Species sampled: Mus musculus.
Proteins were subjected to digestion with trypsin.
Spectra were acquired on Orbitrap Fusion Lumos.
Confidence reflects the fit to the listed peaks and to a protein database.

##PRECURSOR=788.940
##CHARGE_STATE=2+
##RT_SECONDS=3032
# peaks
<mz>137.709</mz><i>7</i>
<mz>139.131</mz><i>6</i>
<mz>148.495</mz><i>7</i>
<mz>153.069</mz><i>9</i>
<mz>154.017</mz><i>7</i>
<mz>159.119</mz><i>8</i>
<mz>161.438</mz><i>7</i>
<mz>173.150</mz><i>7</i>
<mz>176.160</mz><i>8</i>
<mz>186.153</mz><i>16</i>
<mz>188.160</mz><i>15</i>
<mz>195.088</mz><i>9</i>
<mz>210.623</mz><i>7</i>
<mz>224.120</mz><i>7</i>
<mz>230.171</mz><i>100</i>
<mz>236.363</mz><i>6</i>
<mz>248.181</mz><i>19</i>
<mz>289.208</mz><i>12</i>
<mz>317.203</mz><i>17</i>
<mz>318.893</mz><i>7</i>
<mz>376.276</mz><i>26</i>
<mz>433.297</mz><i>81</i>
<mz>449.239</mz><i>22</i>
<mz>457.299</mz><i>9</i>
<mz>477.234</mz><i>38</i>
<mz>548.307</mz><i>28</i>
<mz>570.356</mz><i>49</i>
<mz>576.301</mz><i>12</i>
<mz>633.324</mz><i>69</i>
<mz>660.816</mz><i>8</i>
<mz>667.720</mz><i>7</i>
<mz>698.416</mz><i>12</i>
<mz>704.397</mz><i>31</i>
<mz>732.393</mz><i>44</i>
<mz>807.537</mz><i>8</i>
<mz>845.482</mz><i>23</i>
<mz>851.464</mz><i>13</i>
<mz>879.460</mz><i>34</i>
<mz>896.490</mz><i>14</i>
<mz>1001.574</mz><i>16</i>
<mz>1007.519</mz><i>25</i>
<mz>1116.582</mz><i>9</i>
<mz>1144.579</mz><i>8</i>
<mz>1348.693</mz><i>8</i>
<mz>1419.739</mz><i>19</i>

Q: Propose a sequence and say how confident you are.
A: [+229.1629]-SC[+57.0215]VGVFQHGK[+229.1629]
Estimated probability: 99%

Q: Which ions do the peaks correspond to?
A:
195.088 → internal HG
230.171 → whole tag
289.208 → a1
317.203 → b1
376.276 → y1
433.297 → y2
449.239 → a2
477.234 → b2
548.307 → a3
570.356 → y3
576.301 → b3
633.324 → b4
698.416 → y4
704.397 → a5
732.393 → b5
845.482 → y5
851.464 → a6
879.460 → b6
1001.574 → y7
1007.519 → b7
1116.582 → a8
1144.579 → b8

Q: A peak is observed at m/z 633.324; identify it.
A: Peak at m/z 633.324, assigned b4: the first 4 residues (SCVG), charge 1+.